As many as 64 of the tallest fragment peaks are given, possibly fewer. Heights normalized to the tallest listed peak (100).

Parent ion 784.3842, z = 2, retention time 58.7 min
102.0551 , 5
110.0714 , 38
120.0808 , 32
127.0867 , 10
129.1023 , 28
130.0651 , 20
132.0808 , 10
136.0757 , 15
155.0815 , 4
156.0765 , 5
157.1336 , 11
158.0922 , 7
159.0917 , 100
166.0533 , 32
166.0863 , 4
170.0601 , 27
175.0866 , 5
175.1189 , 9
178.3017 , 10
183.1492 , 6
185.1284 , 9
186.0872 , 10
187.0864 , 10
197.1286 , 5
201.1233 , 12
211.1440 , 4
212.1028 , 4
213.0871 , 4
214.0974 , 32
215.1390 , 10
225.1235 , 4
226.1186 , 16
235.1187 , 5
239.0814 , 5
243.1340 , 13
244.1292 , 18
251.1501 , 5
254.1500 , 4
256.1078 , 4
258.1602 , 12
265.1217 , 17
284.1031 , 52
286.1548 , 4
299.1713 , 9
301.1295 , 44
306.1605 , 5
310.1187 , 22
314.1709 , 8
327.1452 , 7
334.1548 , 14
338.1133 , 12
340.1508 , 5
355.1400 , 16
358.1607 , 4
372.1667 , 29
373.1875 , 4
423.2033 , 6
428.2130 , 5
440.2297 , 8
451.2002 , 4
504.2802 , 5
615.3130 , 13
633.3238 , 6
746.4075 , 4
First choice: WNAIELDKFWVM[Oxidation]
Match confidence: 0.55
Fragment matches:
| m/z | ion |
|---|---|
| 166.0533 | y(1) +M[Oxidation] |
| 265.1217 | y(2) +V |
| 451.2002 | y(3) +W |
| 301.1295 | b(2) +WN |
| 372.1667 | b(3) +A |
| 201.1233 | y(2)-CH4SO |
| 284.1031 | b(2)-NH3 |
| 355.1400 | b(3)-NH3 |
| 299.1713 | int NAI |
| 314.1709 | int AIE |
| 340.1508 | int ELD-H2O |
| 358.1607 | int ELD |
| 428.2130 | int NAIE |
| 504.2802 | int LDKF |
| 102.0551 | imm E |
| 120.0808 | imm F |
| 159.0917 | imm W |

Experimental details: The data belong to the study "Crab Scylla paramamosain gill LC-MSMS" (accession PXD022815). The biological source of the sample is Scylla paramamosain. Digestion: trypsin. Which instrument and fragmentation? Orbitrap Fusion Lumos and HCD.